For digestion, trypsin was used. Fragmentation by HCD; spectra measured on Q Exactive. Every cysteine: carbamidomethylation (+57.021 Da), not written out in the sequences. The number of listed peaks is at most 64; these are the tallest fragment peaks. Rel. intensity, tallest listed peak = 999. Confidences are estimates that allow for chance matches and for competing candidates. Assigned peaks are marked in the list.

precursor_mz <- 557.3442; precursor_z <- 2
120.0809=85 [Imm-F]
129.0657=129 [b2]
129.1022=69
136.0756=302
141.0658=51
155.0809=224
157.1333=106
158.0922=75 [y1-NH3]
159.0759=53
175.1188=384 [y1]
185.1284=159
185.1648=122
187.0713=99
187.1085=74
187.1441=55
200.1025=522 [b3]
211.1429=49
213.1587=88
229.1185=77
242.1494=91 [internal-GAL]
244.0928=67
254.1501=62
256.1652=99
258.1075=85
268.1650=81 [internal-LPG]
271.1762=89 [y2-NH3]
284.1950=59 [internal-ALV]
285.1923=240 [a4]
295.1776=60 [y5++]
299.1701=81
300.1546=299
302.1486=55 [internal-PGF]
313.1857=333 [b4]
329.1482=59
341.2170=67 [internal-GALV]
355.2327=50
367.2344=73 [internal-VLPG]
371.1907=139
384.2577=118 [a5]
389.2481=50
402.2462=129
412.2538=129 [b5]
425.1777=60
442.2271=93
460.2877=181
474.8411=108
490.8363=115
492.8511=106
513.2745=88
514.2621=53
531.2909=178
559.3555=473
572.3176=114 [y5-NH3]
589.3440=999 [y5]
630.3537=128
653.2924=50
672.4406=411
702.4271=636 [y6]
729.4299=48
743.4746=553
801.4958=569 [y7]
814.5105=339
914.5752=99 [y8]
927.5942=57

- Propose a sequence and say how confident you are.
  AGALVLPGFLR
Assignment confidence: very high, 99%

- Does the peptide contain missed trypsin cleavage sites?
  None present.

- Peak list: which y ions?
  y1, y5, y6, y7 and y8.

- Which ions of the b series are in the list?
  b2, b3, b4 and b5.